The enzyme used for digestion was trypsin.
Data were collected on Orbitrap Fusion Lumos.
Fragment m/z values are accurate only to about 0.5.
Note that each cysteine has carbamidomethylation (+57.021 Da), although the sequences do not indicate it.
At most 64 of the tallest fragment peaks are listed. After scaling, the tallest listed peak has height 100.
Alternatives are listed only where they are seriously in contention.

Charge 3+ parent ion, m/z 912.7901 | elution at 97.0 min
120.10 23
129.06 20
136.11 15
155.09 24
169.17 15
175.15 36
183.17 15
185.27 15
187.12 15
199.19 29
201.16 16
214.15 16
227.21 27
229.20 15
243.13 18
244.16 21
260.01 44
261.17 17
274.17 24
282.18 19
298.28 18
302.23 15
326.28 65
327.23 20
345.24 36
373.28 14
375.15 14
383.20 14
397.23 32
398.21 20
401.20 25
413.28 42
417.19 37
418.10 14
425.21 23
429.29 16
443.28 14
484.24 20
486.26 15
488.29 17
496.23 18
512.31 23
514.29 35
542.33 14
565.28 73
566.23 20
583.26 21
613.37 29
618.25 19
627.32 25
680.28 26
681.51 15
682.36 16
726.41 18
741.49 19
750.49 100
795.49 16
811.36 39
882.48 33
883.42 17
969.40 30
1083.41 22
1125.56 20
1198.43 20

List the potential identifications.
ILATDIVSPLDVPGFDNSAMDGYAVR
Posterior probability: 99%

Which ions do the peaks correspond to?
175.15 y1, 274.17 y2, 345.24 y3, 565.28 y5, 680.28 y6, 811.36 y7, 882.48 y8, 969.40 y9, 1083.41 y10, 542.33 y10++, 1198.43 y11, 750.49 y14++, 227.21 b2, 298.28 b3, 514.29 b5, 627.32 b6, 726.41 b7, 741.49 y14-H2O++, 496.23 b5-H2O, 795.49 b8-H2O, 199.19 a2, 486.26 a5, 120.10 immonium F, 136.11 immonium Y, 566.23 y5 M+1, 883.42 y8 M+1

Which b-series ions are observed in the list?
b2, b3, b5, b6 and b7.

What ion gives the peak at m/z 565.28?
Ion: y5. m/z: 565.28. Corresponds to the last 5 residues (GYAVR), charge 1+.